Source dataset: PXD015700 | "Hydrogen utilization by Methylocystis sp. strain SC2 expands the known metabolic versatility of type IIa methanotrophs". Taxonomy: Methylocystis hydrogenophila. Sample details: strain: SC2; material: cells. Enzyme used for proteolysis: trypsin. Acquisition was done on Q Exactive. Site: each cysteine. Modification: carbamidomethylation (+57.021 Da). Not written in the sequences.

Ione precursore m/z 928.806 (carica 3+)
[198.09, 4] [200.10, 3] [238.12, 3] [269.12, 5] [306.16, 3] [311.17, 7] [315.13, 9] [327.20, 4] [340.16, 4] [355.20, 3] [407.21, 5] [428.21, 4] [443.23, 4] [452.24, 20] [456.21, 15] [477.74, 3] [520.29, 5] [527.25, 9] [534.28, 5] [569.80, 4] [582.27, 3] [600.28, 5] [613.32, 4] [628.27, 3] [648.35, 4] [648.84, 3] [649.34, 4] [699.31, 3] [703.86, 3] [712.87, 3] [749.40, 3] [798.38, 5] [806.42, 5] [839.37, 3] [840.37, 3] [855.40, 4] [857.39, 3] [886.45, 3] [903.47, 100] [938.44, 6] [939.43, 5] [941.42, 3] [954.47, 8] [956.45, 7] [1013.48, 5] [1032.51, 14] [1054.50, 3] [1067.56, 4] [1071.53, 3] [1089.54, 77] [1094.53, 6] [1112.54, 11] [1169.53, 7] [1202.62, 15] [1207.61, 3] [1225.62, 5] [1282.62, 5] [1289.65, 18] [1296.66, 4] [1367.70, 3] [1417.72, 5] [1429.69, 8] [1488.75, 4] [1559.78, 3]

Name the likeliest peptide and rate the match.
GTPVNMGEAVGVIAAQSIGEPGTQLTMR - 99%

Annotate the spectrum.
200.10 (int. AQ) | 238.12 (b3-H2O) | 306.16 (y2) | 311.17 (int. PVN) | 327.20 (a4) | 355.20 (b4) | 407.21 (y3) | 443.23 (y8-H2O^2) | 452.24 (y8^2) | 520.29 (y4) | 582.27 (b6-H2O) | 600.28 (b6) | 628.27 (int. PVNMGE) | 648.35 (y5) | 749.40 (y6) | 806.42 (y7) | 839.37 (b9-H2O) | 840.37 (b9-NH3) | 857.39 (b9) | 886.45 (y8-NH3) | 903.47 (y8) | 938.44 (b10-H2O) | 939.43 (b10-NH3) | 956.45 (b10) | 1013.48 (b11) | 1032.51 (y9) | 1071.53 (y10-H2O) | 1089.54 (y10) | 1094.53 (b12-H2O) | 1112.54 (b12) | 1202.62 (y11) | 1207.61 (b13-H2O) | 1225.62 (b13) | 1289.65 (y12) | 1296.66 (b14) | 1367.70 (b15) | 1417.72 (y13) | 1488.75 (y14) | 1559.78 (y15)

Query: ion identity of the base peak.
m/z 903.47, ion y8, the last 8 residues (PGTQLTMR), charge 1+.

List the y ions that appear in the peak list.
y2, y3, y4, y5, y6, y7, y8, y9, y10, y11, y12, y13, y14 and y15.

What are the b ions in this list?
b4, b6, b9, b10, b11, b12, b13, b14 and b15.

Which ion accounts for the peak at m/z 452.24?
Ion: y8^2. m/z: 452.24. Corresponds to the last 8 residues (PGTQLTMR), charge 2+.